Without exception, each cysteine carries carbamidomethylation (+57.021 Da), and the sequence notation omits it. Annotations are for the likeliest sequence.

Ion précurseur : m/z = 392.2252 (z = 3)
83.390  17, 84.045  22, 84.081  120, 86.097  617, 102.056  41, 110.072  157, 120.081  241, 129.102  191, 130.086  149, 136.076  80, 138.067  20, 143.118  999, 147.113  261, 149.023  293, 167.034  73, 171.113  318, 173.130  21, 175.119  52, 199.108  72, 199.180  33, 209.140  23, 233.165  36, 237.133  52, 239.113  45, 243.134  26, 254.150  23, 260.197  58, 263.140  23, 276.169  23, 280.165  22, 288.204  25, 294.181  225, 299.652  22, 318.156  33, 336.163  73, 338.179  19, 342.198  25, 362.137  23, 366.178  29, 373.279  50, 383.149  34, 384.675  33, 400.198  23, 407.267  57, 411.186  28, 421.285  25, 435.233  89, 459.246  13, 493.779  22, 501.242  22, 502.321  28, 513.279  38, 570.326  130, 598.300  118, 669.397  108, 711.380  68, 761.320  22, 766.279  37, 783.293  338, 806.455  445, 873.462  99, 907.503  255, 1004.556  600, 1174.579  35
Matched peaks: y1 +K at 147.11; y2 +F at 294.18; y3 +I at 407.27; y4 +Y at 570.33; y5 +V at 669.40; y6 +H at 806.46; y7 +T at 907.50; y8 +P at 1004.56; b2 +GL at 171.11; y1-H2O at 129.10; y1-NH3 at 130.09; y2-H2O at 276.17; y8-H2O 2+ at 493.78; a2 at 143.12; int(PT) at 199.11; int(HV-CO) at 209.14; int(HV) at 237.13; int(TH) at 239.11; int(VY) at 263.14; int(HVY) at 400.20; int(PTHV) at 435.23; int(THVY) at 501.24; int(HVYI) at 513.28; int(PTHVY) at 598.30; int(PTHVYI) at 711.38; immonium K-NH3 at 84.08; immonium L/I at 86.10; immonium H at 110.07; immonium F at 120.08; immonium Y at 136.08
Peptide candidates:
1. GLPTHVYIFK - 99%
Formula: C58H87N13O13
Calculated mass: 1173.6546 Da
Precursor mass error: -0.7 ppm
Cleavages seen: 8 of 9
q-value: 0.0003
Neutral mass: 1173.654 Da
Order not shown by the fragments: G1-L2

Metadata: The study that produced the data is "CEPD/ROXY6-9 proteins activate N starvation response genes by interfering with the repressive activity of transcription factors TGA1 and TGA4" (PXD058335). The biological material was derived from Arabidopsis thaliana. The sample: strain: Col-0; material: root; treatment: biotin 150 µM, 1 h; extract: streptavidin pull-down of biotinylated proteins. Proteolysis: trypsin. Instrument for these spectra: Q Exactive HF. Processing: isotope clusters collapsed and converted to charge 1; other peaks left as measured.